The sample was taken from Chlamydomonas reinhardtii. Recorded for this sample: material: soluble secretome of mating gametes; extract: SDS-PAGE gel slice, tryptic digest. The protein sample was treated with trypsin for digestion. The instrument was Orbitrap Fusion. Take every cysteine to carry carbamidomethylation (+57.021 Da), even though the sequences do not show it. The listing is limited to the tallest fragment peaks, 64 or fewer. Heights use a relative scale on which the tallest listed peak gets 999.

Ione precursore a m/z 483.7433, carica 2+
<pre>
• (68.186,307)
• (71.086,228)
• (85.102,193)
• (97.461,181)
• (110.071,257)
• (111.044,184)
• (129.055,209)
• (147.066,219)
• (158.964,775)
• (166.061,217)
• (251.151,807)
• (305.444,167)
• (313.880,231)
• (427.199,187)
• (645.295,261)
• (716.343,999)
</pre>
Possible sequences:
- LHAYYSGR: 0.90
Modifications: none | Formula: C44H63N13O12 | Mass error: +0.1 ppm | Share of listed intensity explained: 46% | Bond coverage: 3 of 7 | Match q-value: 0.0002 | Residues the ladder does not order: Y4-R8
Fragment assignments:
* 716.343 = y(6)
* 251.151 = b(2)
* 645.295 = y(5)
* 110.071 = imm. H
* 427.199 = y(7)(2+)